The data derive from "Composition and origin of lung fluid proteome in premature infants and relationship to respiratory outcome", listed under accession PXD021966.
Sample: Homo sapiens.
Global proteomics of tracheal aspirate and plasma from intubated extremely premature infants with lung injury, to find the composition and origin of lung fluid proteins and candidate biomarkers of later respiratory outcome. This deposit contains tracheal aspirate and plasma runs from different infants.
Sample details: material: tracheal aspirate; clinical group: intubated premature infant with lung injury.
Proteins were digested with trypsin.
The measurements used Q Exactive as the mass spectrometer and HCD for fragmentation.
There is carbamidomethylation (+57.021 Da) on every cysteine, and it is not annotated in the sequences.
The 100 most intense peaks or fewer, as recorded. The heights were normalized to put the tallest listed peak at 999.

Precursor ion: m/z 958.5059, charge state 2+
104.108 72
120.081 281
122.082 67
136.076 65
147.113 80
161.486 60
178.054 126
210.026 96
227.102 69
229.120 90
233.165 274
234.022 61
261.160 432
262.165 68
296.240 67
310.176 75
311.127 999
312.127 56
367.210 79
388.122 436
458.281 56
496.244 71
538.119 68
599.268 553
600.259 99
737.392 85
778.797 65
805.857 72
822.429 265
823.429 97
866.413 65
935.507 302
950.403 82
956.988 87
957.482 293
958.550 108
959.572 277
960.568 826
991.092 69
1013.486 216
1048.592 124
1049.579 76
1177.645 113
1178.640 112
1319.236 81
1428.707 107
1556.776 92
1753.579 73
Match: LFVESYELILQEGTFK, high
Bond coverage: 7 of 15
Peaks accounted for:
ion	m/z
y(1)	147.113
y(7)	822.429
y(8)	935.507
y(9)	1048.592
y(10)	1177.645
y(13)	1556.776
b(2)	261.160
a(2)	233.165
imm(F)	120.081
imm(Y)	136.076
b(2) 13C	262.165
y(7) 13C	823.429
y(10) 13C	1178.640